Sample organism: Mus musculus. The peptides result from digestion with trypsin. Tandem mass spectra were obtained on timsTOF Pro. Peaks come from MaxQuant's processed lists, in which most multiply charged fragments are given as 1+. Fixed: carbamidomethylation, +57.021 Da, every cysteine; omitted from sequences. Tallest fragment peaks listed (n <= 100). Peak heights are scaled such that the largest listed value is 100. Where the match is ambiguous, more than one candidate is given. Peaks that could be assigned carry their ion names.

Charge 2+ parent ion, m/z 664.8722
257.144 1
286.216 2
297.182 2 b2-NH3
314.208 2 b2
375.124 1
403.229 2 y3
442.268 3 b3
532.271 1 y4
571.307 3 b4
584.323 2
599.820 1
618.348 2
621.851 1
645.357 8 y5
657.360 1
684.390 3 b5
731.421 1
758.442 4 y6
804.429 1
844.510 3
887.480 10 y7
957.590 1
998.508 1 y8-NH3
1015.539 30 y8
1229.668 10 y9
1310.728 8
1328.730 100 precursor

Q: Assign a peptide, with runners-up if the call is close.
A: VK(hib)QELLEEVR - 0.90

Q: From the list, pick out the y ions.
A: y3, y4, y5, y6, y7, y8 and y9.

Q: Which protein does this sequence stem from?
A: Vasodilator-stimulated phosphoprotein (Vasp, P70460), residues 342 to 351.